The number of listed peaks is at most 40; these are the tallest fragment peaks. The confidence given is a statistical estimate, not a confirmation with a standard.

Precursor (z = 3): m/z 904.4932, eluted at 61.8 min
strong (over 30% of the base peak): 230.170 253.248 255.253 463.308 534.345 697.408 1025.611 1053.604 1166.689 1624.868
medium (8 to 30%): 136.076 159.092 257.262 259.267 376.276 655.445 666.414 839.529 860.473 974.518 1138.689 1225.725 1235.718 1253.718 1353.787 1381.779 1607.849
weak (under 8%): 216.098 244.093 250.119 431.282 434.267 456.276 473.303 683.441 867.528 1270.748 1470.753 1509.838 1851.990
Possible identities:
  [TMT6plex]-SRPLPSWLSQQDINYYASK[TMT6plex]	0.99
Calculated mass: 2710.4484 Da; Error: +3.4 ppm; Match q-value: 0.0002
Marked peaks: 376.276: y1 +K[TMT6plex]; 463.308: y2 +S; 534.345: y3 +A; 697.408: y4 +Y; 860.473: y5 +Y; 974.518: y6 +N; 473.303: b2 +[TMT6plex]-SR; 683.441: b4 +PL; 867.528: b6 +PS; 434.267: b6^2; 1053.604: b7 +W; 1166.689: b8 +L; 1253.718: b9 +S; 1381.779: b10 +Q; 1509.838: b11 +Q; 1624.868: b12 +D; 1851.990: b14 +IN; 456.276: b2-NH3; 666.414: b4-NH3; 1235.718: b9-H2O; 1607.849: b12-NH3; 655.445: a4; 839.529: a6; 1025.611: a7; 1138.689: a8; 1225.725: a9; 1353.787: a10; 216.098: SQ internal; 244.093: QD internal; 136.076: immonium Y; 159.092: immonium W; 230.170: cleaved tag

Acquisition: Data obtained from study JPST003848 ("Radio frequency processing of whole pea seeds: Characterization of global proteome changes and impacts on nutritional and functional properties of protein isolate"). The sample originates from Lathyrus oleraceus subsp. oleraceus. The sample: material: seed protein isolate. Proteins were proteolysed with trypsin. These spectra were measured on Q Exactive.